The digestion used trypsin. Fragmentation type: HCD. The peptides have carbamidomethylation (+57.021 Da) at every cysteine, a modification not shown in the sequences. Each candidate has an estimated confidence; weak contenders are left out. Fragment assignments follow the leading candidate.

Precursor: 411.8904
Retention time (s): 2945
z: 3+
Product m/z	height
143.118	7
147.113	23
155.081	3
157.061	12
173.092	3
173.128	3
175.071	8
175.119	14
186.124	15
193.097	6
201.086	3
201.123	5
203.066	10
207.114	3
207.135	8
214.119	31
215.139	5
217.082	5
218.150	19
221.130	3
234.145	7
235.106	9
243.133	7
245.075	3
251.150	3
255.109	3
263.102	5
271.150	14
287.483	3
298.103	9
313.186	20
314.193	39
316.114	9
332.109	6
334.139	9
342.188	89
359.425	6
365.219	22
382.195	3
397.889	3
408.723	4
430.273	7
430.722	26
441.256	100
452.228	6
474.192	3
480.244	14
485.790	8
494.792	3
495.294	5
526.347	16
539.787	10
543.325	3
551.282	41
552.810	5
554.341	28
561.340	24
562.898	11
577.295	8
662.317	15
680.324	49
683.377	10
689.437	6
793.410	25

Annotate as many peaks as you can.
y1 +K (147.113), y2 +A (218.150), y3 +F (365.219), y4 +D (480.244), y5 +A (551.282), y6 +E (680.324), y7 +L (793.410), b2 +RN (271.150), b3 +A (342.188), b4 +V (441.256), b4++ (221.130), b5 +L (554.341), b6 +E (683.377), y2-NH3 (201.123), y6-H2O (662.317), a3 (314.193), a5 (526.347), internal EA-CO (173.092), internal EA (201.086), internal LE-CO (215.139), internal DF-CO (235.106), internal LE (243.133), internal DF (263.102), internal EAD-H2O (298.103), internal EAD (316.114), internal ADF (334.139)

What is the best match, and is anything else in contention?
RNAVLEADFAK (confidence 0.99)